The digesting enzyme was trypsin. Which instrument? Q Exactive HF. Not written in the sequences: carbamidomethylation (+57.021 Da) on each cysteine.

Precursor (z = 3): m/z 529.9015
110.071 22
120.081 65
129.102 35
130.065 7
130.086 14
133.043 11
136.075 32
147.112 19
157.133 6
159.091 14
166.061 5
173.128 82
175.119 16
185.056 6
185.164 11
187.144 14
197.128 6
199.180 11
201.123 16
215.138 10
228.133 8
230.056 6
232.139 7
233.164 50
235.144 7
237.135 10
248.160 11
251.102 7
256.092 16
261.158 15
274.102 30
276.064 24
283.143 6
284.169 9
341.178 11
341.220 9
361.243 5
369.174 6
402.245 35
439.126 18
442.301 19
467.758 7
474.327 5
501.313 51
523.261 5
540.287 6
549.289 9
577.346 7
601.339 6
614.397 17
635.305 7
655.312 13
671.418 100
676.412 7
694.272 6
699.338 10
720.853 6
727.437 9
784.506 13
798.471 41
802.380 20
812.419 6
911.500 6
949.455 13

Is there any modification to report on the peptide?
No.

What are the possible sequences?
SLCDYFFDQQHK (confidence 99%)

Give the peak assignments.
| m/z | ion |
|---|---|
| 110.071 | immonium H |
| 120.081 | immonium F |
| 129.102 | y1-H2O |
| 130.086 | y1-NH3 |
| 133.043 | immonium C(cam) |
| 136.075 | immonium Y |
| 147.112 | y1 |
| 173.128 | a2 |
| 201.123 | b2 |
| 284.169 | y2 |
| 439.126 | CDY internal |
| 523.261 | y4-NH3 |
| 540.287 | y4 |
| 655.312 | y5 |
| 802.380 | y6 |
| 949.455 | y7 |
Probably mixed in: GDTLGIVGLGR (2+, m/z 529.30): y1 175.119, y2 232.139, b3 274.102, y4 402.245, y5 501.313, y6 614.397, y7 671.418, y8 784.506